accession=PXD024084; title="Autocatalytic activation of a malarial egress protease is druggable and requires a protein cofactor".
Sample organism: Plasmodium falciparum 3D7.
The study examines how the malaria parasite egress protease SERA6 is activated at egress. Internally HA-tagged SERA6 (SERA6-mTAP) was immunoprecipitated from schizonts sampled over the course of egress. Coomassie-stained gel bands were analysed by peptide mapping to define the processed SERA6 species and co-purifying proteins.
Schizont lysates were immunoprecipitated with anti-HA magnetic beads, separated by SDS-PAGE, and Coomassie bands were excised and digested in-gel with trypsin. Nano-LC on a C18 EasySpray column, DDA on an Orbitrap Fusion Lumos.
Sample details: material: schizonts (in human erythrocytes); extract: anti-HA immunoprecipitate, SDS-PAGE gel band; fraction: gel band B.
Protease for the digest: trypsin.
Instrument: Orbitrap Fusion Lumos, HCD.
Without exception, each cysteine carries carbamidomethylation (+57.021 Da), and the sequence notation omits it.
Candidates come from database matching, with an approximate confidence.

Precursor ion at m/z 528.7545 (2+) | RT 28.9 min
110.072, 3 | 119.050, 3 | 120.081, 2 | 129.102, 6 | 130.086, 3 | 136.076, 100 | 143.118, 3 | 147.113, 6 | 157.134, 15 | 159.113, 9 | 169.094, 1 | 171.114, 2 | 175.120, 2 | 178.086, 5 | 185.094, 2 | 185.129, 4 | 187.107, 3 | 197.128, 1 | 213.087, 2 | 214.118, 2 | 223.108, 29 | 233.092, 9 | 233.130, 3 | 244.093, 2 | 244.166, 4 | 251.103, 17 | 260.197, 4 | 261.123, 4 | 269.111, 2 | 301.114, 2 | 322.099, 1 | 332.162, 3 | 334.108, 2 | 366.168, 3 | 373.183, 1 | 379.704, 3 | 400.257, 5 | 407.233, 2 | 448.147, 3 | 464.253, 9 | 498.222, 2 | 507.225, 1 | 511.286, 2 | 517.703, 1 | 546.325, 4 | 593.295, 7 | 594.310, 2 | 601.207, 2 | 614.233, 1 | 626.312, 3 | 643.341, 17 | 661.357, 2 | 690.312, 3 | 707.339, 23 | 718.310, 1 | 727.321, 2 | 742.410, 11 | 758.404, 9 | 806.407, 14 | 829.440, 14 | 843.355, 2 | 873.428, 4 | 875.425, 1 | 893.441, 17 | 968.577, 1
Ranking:
- YSVNEGM[+15.9949]LK | 99%
Modified residues: oxidation on M7
Molecular formula: C45H73N11O16S
Calculated mass: 1055.4957 Da
Matched intensity: 75%
Backbone bonds with an ion: 8 of 8
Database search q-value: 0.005
Source protein: Ring-infected erythrocyte surface antigen (PF3D7_1149200, Q8IHN1)
Protein positions: 605-613
Species: Plasmodium falciparum
Observed mass: 1055.494 Da
Residues the ladder does not order: none
What each peak is: 147.113: y(1) | 260.197: y(2) | 407.233: y(3) | 464.253: y(4) | 593.295: y(5) | 707.339: y(6) | 806.407: y(7) | 893.441: y(8) | 251.103: b(2) | 129.102: y(1)-H2O | 130.086: y(1)-NH3 | 400.257: y(4)-CH4SO | 643.341: y(6)-CH4SO | 690.312: y(6)-NH3 | 742.410: y(7)-CH4SO | 829.440: y(8)-CH4SO | 875.425: y(8)-H2O | 233.092: b(2)-H2O | 332.162: b(3)-H2O | 223.108: a(2) | 159.113: int SV-CO | 187.107: int SV | 214.118: int VN | 244.093: int NE | 301.114: int NEG | 334.108: int EGM[+15.9949] | 448.147: int NEGM[+15.9949] | 136.076: immonium Y